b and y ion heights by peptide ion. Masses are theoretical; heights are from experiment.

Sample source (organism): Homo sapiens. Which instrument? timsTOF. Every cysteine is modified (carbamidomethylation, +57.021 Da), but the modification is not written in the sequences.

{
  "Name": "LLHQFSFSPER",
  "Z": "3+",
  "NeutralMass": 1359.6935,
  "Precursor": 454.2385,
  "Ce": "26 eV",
  "mz": [488.246, 401.214, 722.347, 635.315, 363.700, 364.234, 639.361, 624.312, 567.770, 869.415, 492.293],
  "i": [100, 72, 62, 60, 45, 44, 39, 37, 24, 20, 12],
  "ion": ["y4+", "y3+", "y6+", "y5+", "b6++", "b3+", "b5+", "y10++", "y9++", "y7+", "b4+"]
}

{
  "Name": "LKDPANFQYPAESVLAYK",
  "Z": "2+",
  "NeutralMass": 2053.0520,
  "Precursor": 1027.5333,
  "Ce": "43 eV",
  "mz": [680.398, 310.176, 1140.594, 494.297, 786.414, 914.473, 977.530, 1268.652, 639.346],
  "i": [100, 81, 71, 70, 63, 57, 48, 43, 24],
  "ion": ["y6+", "y2+", "y10+", "y4+", "b7+", "b8+", "y9+", "y11+", "b6+"]
}

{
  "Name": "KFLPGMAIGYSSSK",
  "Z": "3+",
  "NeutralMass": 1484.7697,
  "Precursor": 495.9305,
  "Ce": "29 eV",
  "mz": [628.294, 543.329, 745.407, 549.268, 1000.477, 539.791, 741.378, 408.209, 321.177, 389.255, 571.272, 674.369, 915.512, 234.145, 670.339, 812.415, 1078.575],
  "i": [100, 42, 31, 30, 26, 25, 24, 23, 22, 21, 19, 18, 17, 16, 15, 11, 8],
  "ion": ["y6+", "b5+", "b7+", "y11++", "y10+", "b10++", "y7+", "y4+", "y3+", "b3+", "y5+", "b6+", "b9+", "y2+", "b13++", "y8+", "b10+"]
}

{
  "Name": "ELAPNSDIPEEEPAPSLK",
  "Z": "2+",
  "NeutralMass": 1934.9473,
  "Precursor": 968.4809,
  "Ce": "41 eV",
  "mz": [260.197, 612.372, 444.282, 1096.552, 937.463, 1195.548, 840.410, 347.229, 727.326, 870.457, 612.299, 741.414, 1525.738],
  "i": [100, 82, 71, 64, 50, 48, 47, 46, 43, 31, 28, 17, 14],
  "ion": ["y2+", "y6+", "y4+", "y10+", "b9+", "b11+", "b8+", "y3+", "b7+", "y8+", "b6+", "y7+", "y14+"]
}

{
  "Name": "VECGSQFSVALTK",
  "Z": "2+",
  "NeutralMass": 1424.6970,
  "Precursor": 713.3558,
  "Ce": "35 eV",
  "mz": [361.245, 389.149, 765.451, 1037.563, 994.430, 432.282, 1197.593, 980.541, 533.202, 531.350, 893.509, 1326.636, 1279.599],
  "i": [100, 100, 97, 97, 95, 85, 72, 67, 64, 63, 62, 61, 31],
  "ion": ["y3+", "b3+", "y7+", "y10+", "b9+", "y4+", "y11+", "y9+", "b5+", "y5+", "y8+", "y12+", "b12+"]
}

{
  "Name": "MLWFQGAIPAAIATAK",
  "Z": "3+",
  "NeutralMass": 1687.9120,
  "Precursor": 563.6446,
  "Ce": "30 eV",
  "mz": [371.727, 742.446, 763.360, 834.397, 503.319, 390.235, 645.393, 431.211, 556.327, 578.280, 574.356, 706.338, 947.481],
  "i": [100, 92, 80, 78, 74, 68, 65, 65, 64, 62, 57, 47, 31],
  "ion": ["y8++", "y8+", "b6+", "b7+", "y5+", "y4+", "y7+", "b3+", "y12++", "b4+", "y6+", "b5+", "b8+"]
}

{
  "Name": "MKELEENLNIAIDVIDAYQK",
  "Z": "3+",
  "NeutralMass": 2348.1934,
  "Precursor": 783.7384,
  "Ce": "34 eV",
  "mz": [624.299, 568.303, 509.272, 476.243, 737.383, 1101.525, 738.409, 532.785, 956.490, 643.326, 951.478, 795.430, 607.808, 924.473, 1064.562, 437.702, 874.398, 681.867, 438.235, 836.451, 806.916, 699.869, 260.143, 1214.609, 760.355, 757.382, 624.845, 987.482, 502.269, 631.312, 1135.599, 1285.646, 920.972, 1398.730, 551.266, 494.244, 389.185],
  "i": [100, 91, 67, 63, 62, 59, 58, 55, 55, 54, 51, 50, 49, 46, 45, 44, 40, 38, 38, 38, 37, 36, 35, 34, 32, 31, 30, 29, 26, 26, 25, 24, 23, 21, 20, 19, 15],
  "ion": ["y5+", "y10++", "y4+", "y8++", "y6+", "b9+", "y13++", "y9++", "b17++", "b11++", "y8+", "y14++", "b10++", "y16++", "y9+", "b7++", "b7+", "y12++", "y3+", "y7+", "b14++", "b12++", "b2+", "b10+", "b6+", "b13++", "y11++", "b8+", "b4+", "b5+", "y10+", "b11+", "b16++", "b12+", "b9++", "b8++", "b3+"]
}

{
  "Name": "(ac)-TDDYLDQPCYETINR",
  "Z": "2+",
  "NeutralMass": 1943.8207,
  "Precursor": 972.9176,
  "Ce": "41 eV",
  "mz": [1052.483, 765.294, 402.246, 289.162, 259.092, 650.267, 537.183, 632.336, 795.400, 1408.653, 503.294, 374.119, 1295.568, 893.352, 955.430, 1180.542],
  "i": [100, 55, 50, 47, 42, 39, 36, 35, 34, 33, 27, 23, 17, 15, 12, 12],
  "ion": ["y8+", "b6+", "y3+", "y2+", "b2+", "b5+", "b4+", "y5+", "y6+", "y11+", "y4+", "b3+", "y10+", "b7+", "y7+", "y9+"]
}

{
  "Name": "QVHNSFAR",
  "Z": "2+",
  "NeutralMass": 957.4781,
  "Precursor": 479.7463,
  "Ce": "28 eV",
  "mz": [480.257, 594.299, 731.358, 246.156, 479.236, 830.427, 365.193, 784.374, 393.224],
  "i": [100, 63, 48, 43, 38, 22, 22, 17, 16],
  "ion": ["y4+", "y5+", "y6+", "y2+", "b4+", "y7+", "b3+", "b7+", "y3+"]
}

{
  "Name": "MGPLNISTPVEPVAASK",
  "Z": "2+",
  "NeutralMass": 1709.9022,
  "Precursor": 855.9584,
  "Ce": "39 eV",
  "mz": [897.504, 1198.668, 1085.584, 1139.577, 399.206, 814.413, 305.182, 513.249, 1406.735, 998.552, 701.383, 626.333, 1312.711, 286.122, 376.219, 572.340, 713.365, 1010.534],
  "i": [100, 55, 49, 47, 46, 46, 40, 39, 38, 35, 31, 30, 28, 27, 26, 25, 25, 14],
  "ion": ["y9+", "y12+", "y11+", "b11+", "b4+", "b8+", "y3+", "b5+", "b14+", "y10+", "y7+", "b6+", "y13+", "b3+", "y4+", "y6+", "b7+", "b10+"]
}

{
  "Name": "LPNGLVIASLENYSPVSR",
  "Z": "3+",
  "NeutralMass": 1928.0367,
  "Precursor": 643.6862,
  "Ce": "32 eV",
  "mz": [545.304, 1107.641, 865.514, 951.453, 495.293, 532.772, 262.151, 361.219, 382.208, 594.361, 707.445, 778.482, 458.272, 1221.684, 978.598, 708.367, 822.410, 1064.537],
  "i": [100, 28, 24, 24, 21, 20, 19, 19, 19, 15, 15, 13, 12, 11, 11, 10, 8, 8],
  "ion": ["y5+", "b11+", "b9+", "y8+", "b5+", "y9++", "y2+", "y3+", "b4+", "b6+", "b7+", "b8+", "y4+", "b12+", "b10+", "y6+", "y7+", "y9+"]
}